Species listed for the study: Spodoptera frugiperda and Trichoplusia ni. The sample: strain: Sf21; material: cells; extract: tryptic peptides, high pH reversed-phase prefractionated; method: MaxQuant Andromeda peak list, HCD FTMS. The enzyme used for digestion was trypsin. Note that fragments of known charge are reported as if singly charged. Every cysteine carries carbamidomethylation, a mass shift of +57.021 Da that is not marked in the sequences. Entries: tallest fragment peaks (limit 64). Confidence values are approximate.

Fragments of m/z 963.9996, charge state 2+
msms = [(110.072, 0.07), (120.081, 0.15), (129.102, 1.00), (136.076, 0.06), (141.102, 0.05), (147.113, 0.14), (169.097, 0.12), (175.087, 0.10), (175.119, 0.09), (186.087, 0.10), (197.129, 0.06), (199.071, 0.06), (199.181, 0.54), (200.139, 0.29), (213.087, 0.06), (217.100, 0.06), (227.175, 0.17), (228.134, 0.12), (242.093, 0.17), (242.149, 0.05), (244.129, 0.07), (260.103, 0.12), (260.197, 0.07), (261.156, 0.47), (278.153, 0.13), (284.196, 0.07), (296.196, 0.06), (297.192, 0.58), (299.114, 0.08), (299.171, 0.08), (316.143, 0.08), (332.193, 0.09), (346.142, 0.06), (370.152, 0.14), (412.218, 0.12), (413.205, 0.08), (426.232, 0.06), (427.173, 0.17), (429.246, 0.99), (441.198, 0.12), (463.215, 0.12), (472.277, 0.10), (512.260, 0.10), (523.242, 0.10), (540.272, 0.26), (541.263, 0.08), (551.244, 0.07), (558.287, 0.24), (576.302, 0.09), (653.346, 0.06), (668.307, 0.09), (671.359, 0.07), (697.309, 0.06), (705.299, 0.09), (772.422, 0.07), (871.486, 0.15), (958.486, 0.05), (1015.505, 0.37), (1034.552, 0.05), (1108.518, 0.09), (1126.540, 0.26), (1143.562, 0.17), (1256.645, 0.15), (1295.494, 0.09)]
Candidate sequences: {"LIGW[Oxidation]GQIQGGETIEPAKN": 0.70}
Labelled peaks: 141.102 is internal-PA-CO | 169.097 is internal-PA | 186.087 is internal-GQ | 199.181 is a2 | 200.139 is internal-AK | 227.175 is b2 | 242.149 is internal-QI | 244.129 is y2-NH3 | 260.103 is internal-GW[Oxidation] | 261.156 is y2 | 284.196 is b3 | 297.192 is internal-PAK | 299.171 is internal-GQI | 332.193 is y3 | 412.218 is y4-NH3 | 426.232 is internal-EPAK | 429.246 is y4 | 540.272 is y5-H2O | 541.263 is y5-NH3 | 558.287 is y5 | 653.346 is b6-H2O | 671.359 is b6 | 772.422 is y7 | 958.486 is y9 | 1015.505 is y10 | 1126.540 is y11-NH3 | 1143.562 is y11